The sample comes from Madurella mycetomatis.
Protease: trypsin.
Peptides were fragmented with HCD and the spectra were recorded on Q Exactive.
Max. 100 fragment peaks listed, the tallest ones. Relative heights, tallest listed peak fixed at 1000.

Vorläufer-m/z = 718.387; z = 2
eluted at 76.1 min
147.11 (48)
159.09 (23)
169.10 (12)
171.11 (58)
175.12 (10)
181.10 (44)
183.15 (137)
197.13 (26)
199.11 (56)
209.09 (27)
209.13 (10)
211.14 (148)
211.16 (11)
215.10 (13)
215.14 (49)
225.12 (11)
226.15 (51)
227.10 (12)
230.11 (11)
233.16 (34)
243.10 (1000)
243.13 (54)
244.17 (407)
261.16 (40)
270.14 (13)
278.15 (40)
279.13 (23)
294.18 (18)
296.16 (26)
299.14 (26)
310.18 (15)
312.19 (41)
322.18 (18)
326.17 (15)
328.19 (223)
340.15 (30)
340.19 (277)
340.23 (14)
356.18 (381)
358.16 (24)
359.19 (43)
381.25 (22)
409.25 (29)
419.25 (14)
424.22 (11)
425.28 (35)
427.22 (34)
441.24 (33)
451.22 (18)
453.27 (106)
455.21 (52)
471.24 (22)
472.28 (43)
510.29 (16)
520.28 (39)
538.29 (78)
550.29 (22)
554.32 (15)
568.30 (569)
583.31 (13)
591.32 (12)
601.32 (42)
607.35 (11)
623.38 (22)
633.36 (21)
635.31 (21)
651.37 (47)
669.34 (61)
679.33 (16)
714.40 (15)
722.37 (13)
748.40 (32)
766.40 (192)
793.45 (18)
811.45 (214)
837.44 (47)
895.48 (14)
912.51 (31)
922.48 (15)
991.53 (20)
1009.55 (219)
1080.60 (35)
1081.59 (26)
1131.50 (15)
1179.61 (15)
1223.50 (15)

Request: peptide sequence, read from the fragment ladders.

With m/z 718.387 and charge 2+, the precursor has a neutral mass of 1434.759 Da.

y ladder (C-terminus first), start = water + proton (19.018):
y1 147.11: +128.09 = K
y2 244.17: +97.06 = P
y3 359.19: +115.02 = D
y4 472.28: +113.09 = L/I
y5 601.32: +129.04 = E
y6 714.40: +113.08 = L/I
y7 811.45: +97.05 = P
y8 912.51: +101.06 = T
y9 1009.55: +97.04 = P
y10 1080.60: +71.05 = A
Difference between MH+ and the last y ion: 355.17 = an open gap

Take a proton (1.007) as the start and read the b series from the N-terminus:
b2 243.10: +242.09 = possibly N + Q
b3 356.18: +113.08 = L/I
b4 427.22: +71.04 = A
b? 722.37: +295.15 = an open gap

Combined: <242.09>LAPTPLELDPK. These steps give only the mass of each gap. Leu and Ile weigh the same, so both are written L.

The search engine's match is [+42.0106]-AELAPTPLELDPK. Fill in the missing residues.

242.09 Da is [+42.0106]-AE, whose residues add up to 242.090.
Total: 1434.761 Da calculated, 1434.759 Da from the precursor.

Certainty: secure, 99%
Fragment matches: 147.11 -> y_1; 244.17 -> y_2; 359.19 -> y_3; 472.28 -> y_4; 601.32 -> y_5; 714.40 -> y_6; 811.45 -> y_7; 912.51 -> y_8; 1009.55 -> y_9; 1080.60 -> y_10; 243.10 -> b_2; 356.18 -> b_3; 427.22 -> b_4; 722.37 -> b_7; 226.15 -> y_2-H2O; 583.31 -> y_5-H2O; 793.45 -> y_7-H2O; 895.48 -> y_8-NH3; 991.53 -> y_9-H2O; 215.10 -> a_2; 328.19 -> a_3; 169.10 -> int(AP); 171.11 -> int(PT-CO); 181.10 -> int(PT-H2O); 183.15 -> int(PL-CO); 199.11 -> int(PT); 211.14 -> int(PL); 215.14 -> int(EL-CO); 225.12 -> int(EL-H2O); 243.13 -> int(EL); 270.14 -> int(APT); 278.15 -> int(PTP-H2O); 294.18 -> int(TPL-H2O); 296.16 -> int(PTP); 312.19 -> int(TPL); 322.18 -> int(PLE-H2O); 326.17 -> int(LDP); 340.15 -> int(ELD-H2O); 340.19 -> int(PLE); 358.16 -> int(ELD); 409.25 -> int(PTPL); 441.24 -> int(TPLE); 453.27 -> int(PLEL); 455.21 -> int(ELDP); 471.24 -> int(LELD); 538.29 -> int(PTPLE); 568.30 -> int(PLELD)